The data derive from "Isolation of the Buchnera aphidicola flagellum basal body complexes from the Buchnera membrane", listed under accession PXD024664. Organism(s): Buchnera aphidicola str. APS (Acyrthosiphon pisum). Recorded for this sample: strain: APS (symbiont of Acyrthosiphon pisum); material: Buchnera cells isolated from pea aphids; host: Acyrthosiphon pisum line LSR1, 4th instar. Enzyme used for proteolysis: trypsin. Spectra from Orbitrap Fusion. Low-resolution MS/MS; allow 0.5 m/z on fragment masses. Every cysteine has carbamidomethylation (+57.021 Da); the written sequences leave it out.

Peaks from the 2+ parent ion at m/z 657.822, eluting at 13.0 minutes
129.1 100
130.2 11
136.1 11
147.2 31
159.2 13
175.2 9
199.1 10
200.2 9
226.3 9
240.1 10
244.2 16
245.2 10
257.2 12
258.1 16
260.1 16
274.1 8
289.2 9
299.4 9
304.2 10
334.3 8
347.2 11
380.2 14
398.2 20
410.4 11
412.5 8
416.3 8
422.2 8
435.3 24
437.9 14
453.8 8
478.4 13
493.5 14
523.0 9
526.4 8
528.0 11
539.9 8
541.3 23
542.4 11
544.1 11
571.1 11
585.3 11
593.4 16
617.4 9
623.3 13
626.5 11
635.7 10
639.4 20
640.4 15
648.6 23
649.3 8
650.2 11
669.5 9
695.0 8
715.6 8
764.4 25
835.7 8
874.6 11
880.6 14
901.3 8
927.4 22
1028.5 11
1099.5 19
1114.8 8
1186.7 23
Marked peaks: 147.2 is y_1+; 435.3 is y_3+; 764.4 is y_6+; 927.4 is y_7+; 1028.5 is y_8+; 1099.5 is y_9+; 1186.7 is y_10+; 880.6 is b_8+; 129.1 is y_1-H2O+; 257.2 is y_2-H2O+; 199.1 is b_2-NH3+; 136.1 is imm Y
Best match: KSATYSEICQK
Estimated probability: 0.99
PTMs: only the fixed ones
Monoisotopic mass: 1313.6286 Da
Matched intensity: 34%
Cleavages seen: 7 of 10
Source protein: Glyceraldehyde-3-phosphate dehydrogenase (gapA, P57384)
Neutral mass: 1313.629 Da